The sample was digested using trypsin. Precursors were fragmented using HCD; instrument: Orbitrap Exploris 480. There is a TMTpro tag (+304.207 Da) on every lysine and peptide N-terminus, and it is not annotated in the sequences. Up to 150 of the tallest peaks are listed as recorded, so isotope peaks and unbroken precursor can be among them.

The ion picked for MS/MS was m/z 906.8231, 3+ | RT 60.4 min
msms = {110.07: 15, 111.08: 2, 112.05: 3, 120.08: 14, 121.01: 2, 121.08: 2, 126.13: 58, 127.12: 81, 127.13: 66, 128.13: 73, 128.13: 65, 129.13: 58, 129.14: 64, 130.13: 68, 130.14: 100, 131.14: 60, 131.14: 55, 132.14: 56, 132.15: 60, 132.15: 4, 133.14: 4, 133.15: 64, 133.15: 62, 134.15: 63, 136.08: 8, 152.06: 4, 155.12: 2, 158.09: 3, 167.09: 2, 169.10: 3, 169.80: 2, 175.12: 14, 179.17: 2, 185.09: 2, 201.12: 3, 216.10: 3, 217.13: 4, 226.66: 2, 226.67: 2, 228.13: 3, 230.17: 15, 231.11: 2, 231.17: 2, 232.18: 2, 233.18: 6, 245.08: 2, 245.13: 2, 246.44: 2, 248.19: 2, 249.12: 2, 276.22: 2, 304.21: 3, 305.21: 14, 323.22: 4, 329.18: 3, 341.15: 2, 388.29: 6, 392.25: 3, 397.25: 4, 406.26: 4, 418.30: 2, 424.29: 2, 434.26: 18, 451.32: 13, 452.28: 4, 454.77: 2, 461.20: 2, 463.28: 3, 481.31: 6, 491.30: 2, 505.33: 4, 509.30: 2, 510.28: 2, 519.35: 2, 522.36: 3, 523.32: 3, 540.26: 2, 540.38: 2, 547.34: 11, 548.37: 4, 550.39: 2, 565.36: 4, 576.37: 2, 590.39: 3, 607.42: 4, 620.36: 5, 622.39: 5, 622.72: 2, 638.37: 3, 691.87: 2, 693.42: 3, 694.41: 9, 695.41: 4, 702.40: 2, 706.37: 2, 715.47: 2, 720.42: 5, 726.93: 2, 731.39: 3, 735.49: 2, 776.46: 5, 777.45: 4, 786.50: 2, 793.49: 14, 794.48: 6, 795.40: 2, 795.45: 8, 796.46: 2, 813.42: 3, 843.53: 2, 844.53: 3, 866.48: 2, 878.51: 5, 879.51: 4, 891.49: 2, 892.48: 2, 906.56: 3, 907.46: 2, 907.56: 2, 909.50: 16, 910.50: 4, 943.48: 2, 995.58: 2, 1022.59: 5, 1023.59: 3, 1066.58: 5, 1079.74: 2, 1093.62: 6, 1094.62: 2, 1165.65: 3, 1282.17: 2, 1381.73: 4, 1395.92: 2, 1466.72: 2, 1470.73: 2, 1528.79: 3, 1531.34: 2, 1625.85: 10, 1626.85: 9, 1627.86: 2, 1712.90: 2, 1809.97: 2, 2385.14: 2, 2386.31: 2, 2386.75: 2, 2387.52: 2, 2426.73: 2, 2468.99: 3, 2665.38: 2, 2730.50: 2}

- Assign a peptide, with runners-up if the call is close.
  EIFTNLAPFSEVSADGEKR
How sure: confident, 99%

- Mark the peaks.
  175.12: y1
607.42: y2
304.21: y2^2
793.49: y4
397.25: y4^2
1066.58: y7
1165.65: y8
1381.73: y10
1528.79: y11
1625.85: y12
813.42: y12^2
1809.97: y14
434.26: b1
547.34: b2
694.41: b3
795.45: b4
909.50: b5
1022.59: b6
1093.62: b7
158.09: y1-NH3
776.46: y4-NH3
777.45: b4-H2O
891.49: b5-H2O
892.48: b5-NH3
406.26: a1
519.35: a2
169.10: internal AP
216.10: internal TN
217.13: internal PF-CO
228.13: internal NL
231.11: internal FT-H2O
245.13: internal PF
249.12: internal FT
329.18: internal TNL
461.20: internal PFSE
120.08: F immonium
305.21: cleaved tag
126.13: tag reporter
127.12: tag reporter
127.13: tag reporter
128.13: tag reporter
128.13: tag reporter
129.13: tag reporter
129.14: tag reporter
130.13: tag reporter
130.14: tag reporter
131.14: tag reporter
131.14: tag reporter
132.14: tag reporter
132.15: tag reporter
132.15: tag reporter
133.14: tag reporter
133.15: tag reporter
133.15: tag reporter
134.15: tag reporter
121.08: F immonium M+1
695.41: b3 M+1
796.46: b4 M+1
910.50: b5 M+1
1023.59: b6 M+1
1094.62: b7 M+1
1626.85: y12 M+1
1627.86: y12 M+2

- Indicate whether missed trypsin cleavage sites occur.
  After K18; 1 in total.

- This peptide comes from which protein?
  DENN domain-containing protein 10 (DENND10, Q8TCE6), residues 307 to 325; it is shared, with other genes numbering 1.

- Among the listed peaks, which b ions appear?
  b1, b2, b3, b4, b5, b6 and b7.